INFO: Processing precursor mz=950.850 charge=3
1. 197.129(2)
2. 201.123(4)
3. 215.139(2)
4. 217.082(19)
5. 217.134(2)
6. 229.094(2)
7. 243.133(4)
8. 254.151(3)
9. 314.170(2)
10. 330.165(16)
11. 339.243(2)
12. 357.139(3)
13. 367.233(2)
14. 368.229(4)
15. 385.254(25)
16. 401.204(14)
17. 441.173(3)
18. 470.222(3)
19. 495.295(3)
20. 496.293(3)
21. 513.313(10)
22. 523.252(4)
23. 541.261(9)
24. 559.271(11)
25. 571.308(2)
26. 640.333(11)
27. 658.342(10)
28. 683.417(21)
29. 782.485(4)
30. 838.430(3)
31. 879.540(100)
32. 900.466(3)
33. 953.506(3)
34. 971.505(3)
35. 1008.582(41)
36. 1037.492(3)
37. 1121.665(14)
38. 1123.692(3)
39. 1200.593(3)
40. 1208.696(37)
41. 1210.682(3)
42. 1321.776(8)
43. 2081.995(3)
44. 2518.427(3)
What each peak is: 197.129 PV internal | 201.123 LS internal | 215.139 TL internal | 217.082 b2 | 229.094 NN internal | 243.133 EL internal | 254.151 PVG internal | 314.170 ELA internal | 330.165 b3 | 367.233 PVGL internal | 368.229 y3-NH3 | 385.254 y3 | 401.204 b4 | 470.222 b5-H2O | 495.295 PVGLQ internal | 496.293 y4-NH3 | 513.313 y4 | 541.261 b6-H2O | 559.271 b6 | 640.333 b7-H2O | 658.342 b7 | 683.417 y6 | 782.485 y7 | 879.540 y8 | 900.466 b9 | 971.505 b10 | 1008.582 y9 | 1121.665 y10 | 1208.696 y11 | 1321.776 y12
First choice: SELASAVLEAVENNTLSIEPVGLQPIR isolated at M+1 (0.90)
Formula: C124H209N33O43
Intensity explained: 90%
Bond coverage: 16 of 26
Protein: Rab-3A-interacting protein (RAB3IP, Q96QF0)
Protein positions: 354-380
Neutral mass: 2849.528 Da (M+1 peak)
Order not shown by the fragments: S1-E2, S5-A6, L8-E9, V11-T15, G22-L23, P25-R27

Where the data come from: Species: Homo sapiens. The sample: material: cultured cells; fraction: HILIC fraction 12. The protease here was trypsin. Fragmentation by HCD.